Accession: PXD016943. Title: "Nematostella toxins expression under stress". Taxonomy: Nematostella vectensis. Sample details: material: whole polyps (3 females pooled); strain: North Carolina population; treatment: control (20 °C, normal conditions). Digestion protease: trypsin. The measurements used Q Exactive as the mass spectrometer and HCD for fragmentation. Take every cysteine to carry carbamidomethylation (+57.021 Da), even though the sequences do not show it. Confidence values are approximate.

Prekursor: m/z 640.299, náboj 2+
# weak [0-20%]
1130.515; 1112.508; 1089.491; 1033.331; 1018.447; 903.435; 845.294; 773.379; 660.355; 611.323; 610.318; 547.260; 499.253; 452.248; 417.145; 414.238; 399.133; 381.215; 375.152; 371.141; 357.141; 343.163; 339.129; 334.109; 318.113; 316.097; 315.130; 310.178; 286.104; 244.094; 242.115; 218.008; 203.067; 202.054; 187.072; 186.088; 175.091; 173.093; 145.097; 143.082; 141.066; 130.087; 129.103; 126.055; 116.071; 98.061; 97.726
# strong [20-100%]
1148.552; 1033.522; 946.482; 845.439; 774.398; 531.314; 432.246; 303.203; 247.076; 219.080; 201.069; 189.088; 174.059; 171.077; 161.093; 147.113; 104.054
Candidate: MDSTANEVEGVK
Confidence: high
Other candidates: none found
Modifications: none
Molecular formula: C51H86N14O22S
Theoretical neutral mass: 1278.5762 Da
Bonds covered: 10 of 11
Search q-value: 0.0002
From protein: Protein disulfide-isomerase (NEMVEDRAFT_v1g118540, A7SHH5)
Protein's organism: Nematostella vectensis
Peak labels:
147.113,y_1+
303.203,y_3+
432.246,y_4+
531.314,y_5+
660.355,y_6+
774.398,y_7+
845.439,y_8+
946.482,y_9+
1033.522,y_10+
1148.552,y_11+
247.076,b_2+
334.109,b_3+
129.103,y_1-H2O+
130.087,y_1-NH3+
414.238,y_4-H2O+
1130.515,y_11-H2O+
316.097,b_3-H2O+
417.145,b_4-H2O+
219.080,a_2+
145.097,int TA-CO
161.093,int ST-CO
171.077,int ST-H2O
173.093,int TA
186.088,int AN
187.072,int EG
189.088,int ST
203.067,int DS
244.094,int NE
315.130,int ANE
343.163,int NEV
375.152,int DSTA
104.054,M immonium